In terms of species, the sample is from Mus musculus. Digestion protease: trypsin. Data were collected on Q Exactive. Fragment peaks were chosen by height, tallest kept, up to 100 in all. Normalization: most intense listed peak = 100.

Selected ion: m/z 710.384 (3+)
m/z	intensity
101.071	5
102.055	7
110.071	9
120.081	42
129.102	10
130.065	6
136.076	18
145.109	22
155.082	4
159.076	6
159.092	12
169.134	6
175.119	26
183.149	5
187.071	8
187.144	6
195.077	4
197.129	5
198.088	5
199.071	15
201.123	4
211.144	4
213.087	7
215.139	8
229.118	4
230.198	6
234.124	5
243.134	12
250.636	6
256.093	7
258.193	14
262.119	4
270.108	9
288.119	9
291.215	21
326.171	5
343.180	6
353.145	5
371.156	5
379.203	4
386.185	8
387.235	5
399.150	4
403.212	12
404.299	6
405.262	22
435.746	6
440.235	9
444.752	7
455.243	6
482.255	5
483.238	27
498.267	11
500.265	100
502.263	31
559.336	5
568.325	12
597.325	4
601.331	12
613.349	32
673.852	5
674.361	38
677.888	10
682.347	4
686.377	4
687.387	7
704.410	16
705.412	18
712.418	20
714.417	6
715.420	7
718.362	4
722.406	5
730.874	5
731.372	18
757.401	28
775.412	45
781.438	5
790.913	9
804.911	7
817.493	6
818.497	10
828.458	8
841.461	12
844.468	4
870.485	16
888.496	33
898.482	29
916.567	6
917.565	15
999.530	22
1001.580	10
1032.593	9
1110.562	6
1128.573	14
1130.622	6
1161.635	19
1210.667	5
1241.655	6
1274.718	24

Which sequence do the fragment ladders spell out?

Precursor (3+) at m/z 710.384: neutral mass 2128.130 Da.

y ions in order from the C-terminus, measured from water plus a proton (19.018):
y1 175.119: +156.101 = R
y3 403.212: +228.093 = maybe D + L/I, or E + V, or M + P, or N + N; order not shown
y4 500.265: +97.053 = P
y5 613.349: +113.084 = L/I
y6 712.418: +99.069 = V
y7 841.461: +129.043 = E
y8 898.482: +57.021 = G
y9 999.530: +101.048 = T
y10 1128.573: +129.043 = E
y11 1241.655: +113.082 = L/I
MH+ minus the last y ion: 887.48 = a gap of unknown composition

Stepping through the b ions from the N-terminus, beginning from a proton (1.007):
b1 258.193: +257.186 = L/I with the terminal +144.10
b2 405.262: +147.069 = F
b4 559.336: +154.074 = maybe G + P; order not shown
b5 674.361: +115.025 = D
b6 775.412: +101.051 = T
b7 888.496: +113.084 = L/I
b8 1001.580: +113.084 = L/I
b9 1130.622: +129.042 = E

These steps get as far as (+144.10)-LF[154.074]DTLLETGEVLP[228.093]R, leaving the gaps open. Mass does not tell L from I, so L stands for either.

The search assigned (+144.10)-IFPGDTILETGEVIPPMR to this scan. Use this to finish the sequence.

154.074: PG, 154.074 by calculation
228.093: PM, 228.093 by calculation
Peptide mass: 2128.136 Da (calculated).

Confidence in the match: very high
Peak identities: 102.06 E immonium; 120.08 F immonium; 145.11 tag ion; 155.08 PG internal; 159.08 TG internal; 175.12 y1; 183.15 IP-CO internal; 187.07 GE internal; 187.14 TI-CO internal; 197.13 TI-H2O internal; 201.12 EV-CO internal; 211.14 IP internal; 215.14 TI internal; 229.12 EV internal; 230.20 a1; 243.13 LE internal; 250.64 y4^2; 258.19 b1; 270.11 PGD internal; 288.12 ETG internal; 371.16 PGDT internal; 386.19 y3-NH3; 403.21 y3; 405.26 b2; 482.26 y4-H2O; 483.24 y4-NH3; 500.27 y4; 559.34 b4; 597.33 PGDTIL internal; 613.35 y5; 674.36 b5; 712.42 y6; 757.40 b6-H2O; 775.41 b6; 841.46 y7; 870.49 b7-H2O; 888.50 b7; 898.48 y8; 999.53 y9; 1001.58 b8; 1110.56 y10-H2O; 1128.57 y10; 1130.62 b9; 1241.66 y11